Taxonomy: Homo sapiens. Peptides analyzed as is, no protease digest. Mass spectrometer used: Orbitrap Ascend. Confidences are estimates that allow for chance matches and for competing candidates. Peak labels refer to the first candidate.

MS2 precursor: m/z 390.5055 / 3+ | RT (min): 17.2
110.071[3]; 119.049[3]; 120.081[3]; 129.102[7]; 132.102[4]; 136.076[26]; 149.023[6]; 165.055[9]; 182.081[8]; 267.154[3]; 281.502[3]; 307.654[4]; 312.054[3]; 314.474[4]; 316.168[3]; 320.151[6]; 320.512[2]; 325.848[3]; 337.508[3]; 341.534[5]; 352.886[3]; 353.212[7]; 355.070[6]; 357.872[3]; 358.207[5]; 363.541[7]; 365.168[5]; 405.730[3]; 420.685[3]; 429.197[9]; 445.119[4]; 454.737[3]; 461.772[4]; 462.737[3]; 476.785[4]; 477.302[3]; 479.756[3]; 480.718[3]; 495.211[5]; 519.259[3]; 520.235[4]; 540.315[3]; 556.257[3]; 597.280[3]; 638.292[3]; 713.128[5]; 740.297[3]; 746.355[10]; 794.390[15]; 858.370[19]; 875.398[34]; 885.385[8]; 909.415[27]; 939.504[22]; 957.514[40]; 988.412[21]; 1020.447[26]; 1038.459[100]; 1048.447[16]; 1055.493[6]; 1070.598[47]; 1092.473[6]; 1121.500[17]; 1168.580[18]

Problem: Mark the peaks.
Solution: imm(Y) at 136.076, y1 at 182.081, y5 at 638.292, y6 at 794.390, y7 at 909.415, y8-H2O at 1020.447, y8 at 1038.459

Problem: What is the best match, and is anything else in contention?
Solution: MEDRGRENY
Conf.: 0.99